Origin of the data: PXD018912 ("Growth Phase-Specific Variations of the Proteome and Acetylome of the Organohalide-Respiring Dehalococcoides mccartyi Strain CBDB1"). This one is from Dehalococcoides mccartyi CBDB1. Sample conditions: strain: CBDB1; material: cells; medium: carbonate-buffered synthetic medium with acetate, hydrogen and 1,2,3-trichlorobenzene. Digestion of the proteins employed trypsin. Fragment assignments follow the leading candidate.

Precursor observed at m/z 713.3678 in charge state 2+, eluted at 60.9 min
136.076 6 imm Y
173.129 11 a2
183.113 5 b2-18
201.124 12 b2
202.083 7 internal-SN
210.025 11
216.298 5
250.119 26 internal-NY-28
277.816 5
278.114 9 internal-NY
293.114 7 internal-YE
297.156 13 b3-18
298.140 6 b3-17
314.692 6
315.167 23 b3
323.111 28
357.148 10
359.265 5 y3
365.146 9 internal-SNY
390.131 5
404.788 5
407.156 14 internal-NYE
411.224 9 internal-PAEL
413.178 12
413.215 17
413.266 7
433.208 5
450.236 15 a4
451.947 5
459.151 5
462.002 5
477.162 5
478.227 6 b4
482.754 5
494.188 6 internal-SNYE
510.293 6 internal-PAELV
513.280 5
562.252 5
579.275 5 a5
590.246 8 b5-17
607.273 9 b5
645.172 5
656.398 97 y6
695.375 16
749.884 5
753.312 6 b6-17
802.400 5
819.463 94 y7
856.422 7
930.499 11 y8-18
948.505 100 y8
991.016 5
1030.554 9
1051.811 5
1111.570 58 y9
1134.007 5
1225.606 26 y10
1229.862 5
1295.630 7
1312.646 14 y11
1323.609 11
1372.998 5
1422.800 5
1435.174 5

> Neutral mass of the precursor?
The m/z less the proton mass (1.00728), all multiplied by 2, is 1424.721 Da.

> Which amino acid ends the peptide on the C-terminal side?
It is lysine (K).

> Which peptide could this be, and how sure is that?
LSNYEYPAELVK [secure]

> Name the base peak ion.
The peak at m/z 948.505 comes from y8, that is, the last 8 residues (EYPAELVK), charge 1+.